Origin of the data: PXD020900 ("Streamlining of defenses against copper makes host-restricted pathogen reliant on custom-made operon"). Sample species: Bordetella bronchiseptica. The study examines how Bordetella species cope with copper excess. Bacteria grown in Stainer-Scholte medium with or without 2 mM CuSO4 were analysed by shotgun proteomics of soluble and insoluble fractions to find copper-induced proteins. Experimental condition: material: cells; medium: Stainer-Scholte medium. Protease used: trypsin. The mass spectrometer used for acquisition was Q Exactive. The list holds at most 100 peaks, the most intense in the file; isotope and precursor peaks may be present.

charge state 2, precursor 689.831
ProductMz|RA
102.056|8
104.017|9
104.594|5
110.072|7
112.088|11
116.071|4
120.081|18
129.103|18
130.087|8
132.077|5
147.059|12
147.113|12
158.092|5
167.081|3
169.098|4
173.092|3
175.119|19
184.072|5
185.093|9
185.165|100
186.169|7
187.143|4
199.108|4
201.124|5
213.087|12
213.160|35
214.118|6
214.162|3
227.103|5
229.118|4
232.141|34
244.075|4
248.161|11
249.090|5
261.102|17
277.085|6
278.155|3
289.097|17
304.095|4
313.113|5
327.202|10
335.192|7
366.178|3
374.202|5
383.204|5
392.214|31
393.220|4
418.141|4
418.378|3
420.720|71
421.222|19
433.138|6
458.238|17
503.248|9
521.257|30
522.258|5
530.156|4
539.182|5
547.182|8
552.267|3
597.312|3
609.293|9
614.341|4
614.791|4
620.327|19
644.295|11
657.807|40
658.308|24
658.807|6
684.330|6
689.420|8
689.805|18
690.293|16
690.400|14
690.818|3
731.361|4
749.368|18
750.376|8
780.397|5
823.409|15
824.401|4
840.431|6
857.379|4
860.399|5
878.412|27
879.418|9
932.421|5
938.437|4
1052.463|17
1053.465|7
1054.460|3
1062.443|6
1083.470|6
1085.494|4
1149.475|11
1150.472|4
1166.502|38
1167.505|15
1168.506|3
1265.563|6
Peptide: IVNC(pam)EEVEGSTK
Confidence: 90%
Mods: propionamide on C4 | Theoretical neutral mass: 1377.6446 Da | Matched intensity: 51% | Bond coverage: 11 of 11 | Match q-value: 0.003 | Protein match: Methionine--tRNA ligase (metG, Q7WP45) | Protein positions: 597-608 | Species: Bordetella bronchiseptica
Peaks accounted for: 185.165 a2, 1166.502 y10, 213.160 b2, 392.214 y4, 521.257 y5, 878.412 y8, 620.327 y6, 129.103 y1-H2O, 749.368 y7, 289.097 internal-NC(pam), 1052.463 y9, 261.102 internal-NC(pam)-CO, 1167.505 y10 iso1, 147.113 y1, 1149.475 y10-NH3, 248.161 y2, 327.202 b3, 879.418 y8 iso1, 503.248 y5-H2O, 102.056 Imm-E, 547.182 internal-NC(pam)EE, 750.376 y7 iso1, 130.087 y1-NH3, 1053.465 y9 iso1, 186.169 a2 iso1, 335.192 y3, 433.138 internal-C(pam)EE, 214.118 internal-VN, 1265.563 y11, 860.399 y8-H2O, 374.202 y4-H2O, 201.124 internal-EV-CO, 522.258 y5 iso1, 229.118 internal-EV, 418.141 internal-NC(pam)E, 731.361 y7-H2O, 393.220 y4 iso1, 304.095 internal-C(pam)E, 1150.472 y10-NH3 iso1, 1168.506 y10 iso2, 214.162 b2 iso1, 1054.460 y9 iso2